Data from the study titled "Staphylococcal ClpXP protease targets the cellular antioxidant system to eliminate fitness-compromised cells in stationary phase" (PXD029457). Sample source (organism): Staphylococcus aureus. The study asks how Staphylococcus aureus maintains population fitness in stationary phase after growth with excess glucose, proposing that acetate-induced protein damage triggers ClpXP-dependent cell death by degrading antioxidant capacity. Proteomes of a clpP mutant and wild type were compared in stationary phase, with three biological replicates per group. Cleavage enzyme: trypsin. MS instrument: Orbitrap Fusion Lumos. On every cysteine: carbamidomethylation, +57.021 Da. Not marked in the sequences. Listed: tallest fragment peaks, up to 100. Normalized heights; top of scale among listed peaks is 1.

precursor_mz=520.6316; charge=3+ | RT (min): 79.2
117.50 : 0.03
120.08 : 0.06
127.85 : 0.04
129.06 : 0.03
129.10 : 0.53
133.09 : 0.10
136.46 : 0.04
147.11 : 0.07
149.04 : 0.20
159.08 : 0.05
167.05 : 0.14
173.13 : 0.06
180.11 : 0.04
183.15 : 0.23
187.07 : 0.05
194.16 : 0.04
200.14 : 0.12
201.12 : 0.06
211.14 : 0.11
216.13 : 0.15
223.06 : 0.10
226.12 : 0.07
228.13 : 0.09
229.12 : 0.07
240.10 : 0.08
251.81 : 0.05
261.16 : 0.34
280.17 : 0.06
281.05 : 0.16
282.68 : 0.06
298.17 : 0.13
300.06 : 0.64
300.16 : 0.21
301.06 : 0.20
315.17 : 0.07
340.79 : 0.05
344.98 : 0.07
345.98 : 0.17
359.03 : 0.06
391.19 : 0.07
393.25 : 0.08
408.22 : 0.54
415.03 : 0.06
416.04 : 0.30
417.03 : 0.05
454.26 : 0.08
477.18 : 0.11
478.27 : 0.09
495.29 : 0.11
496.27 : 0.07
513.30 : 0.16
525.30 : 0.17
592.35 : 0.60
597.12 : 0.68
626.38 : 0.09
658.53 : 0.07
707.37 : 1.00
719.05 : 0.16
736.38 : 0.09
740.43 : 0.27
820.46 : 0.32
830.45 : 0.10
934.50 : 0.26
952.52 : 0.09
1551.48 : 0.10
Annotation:
mz,ion
120.08,imm F
129.10,y1-H2O
147.11,y1
216.13,b2
261.16,y2
280.17,int(PIS-H2O)
298.17,int(PIS)
300.16,int(IDA)
315.17,int(SIN)
391.19,y3-NH3
408.22,y3
495.29,b5-H2O
496.27,b5-NH3
513.30,b5
525.30,int(PISIN)
592.35,y5
626.38,b6
707.37,y6
740.43,b7
820.46,y7
934.50,y8
Leading candidate: SKPISINIDALFNK [99%]
Elemental formula: C71H118N18O21
Theoretical neutral mass: 1558.8719 Da
Explained intensity: 50%
Precursor neutral mass: 1558.873 Da
Termini: one end was not made by the enzyme
Order not fixed by the main ion series: S1-K2, P3-S5, A10-L11